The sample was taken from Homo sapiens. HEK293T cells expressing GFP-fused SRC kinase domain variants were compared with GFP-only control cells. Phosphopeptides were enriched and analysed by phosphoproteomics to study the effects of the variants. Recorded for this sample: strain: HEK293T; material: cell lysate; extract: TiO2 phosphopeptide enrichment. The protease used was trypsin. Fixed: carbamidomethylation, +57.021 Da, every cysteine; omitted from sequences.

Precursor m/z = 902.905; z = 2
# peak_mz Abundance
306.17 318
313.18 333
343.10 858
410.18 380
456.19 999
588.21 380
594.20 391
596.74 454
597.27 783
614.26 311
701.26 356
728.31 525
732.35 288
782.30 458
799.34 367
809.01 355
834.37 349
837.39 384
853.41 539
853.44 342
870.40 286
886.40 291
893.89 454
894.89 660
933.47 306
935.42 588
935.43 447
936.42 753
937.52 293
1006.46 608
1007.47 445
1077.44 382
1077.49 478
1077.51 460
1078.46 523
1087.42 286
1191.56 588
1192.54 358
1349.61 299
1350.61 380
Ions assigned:
834.37	y7
935.43	y8 +T
1006.46	y9 +A
1077.51	y10 +A
1191.56	y11 +N
1349.61	y13 +SA
343.10	b2 +VY[Phospho]
456.19	b3 +I
614.26	b5 +SA
728.31	b6 +N
799.34	b7 +A
782.30	b7-NH3
893.89	prec-H2O++
1350.61	y13 M+1
Peptide: VY[Phospho]ISANAATGDEQVMR, probable, 90%
Modifications: phosphorylation on Y2
Chemical formula: C72H118N21O29PS
Cleavages seen: 7 of 15
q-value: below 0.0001
Source protein: TGF-beta-activated kinase 1 and MAP3K7-binding protein 2 (TAB2, Q9NYJ8)
Location: 387-402
Organism: Homo sapiens
Measured neutral mass: 1803.795 Da
Order not shown by the fragments: V1-Y2, S4-A5, G10-R16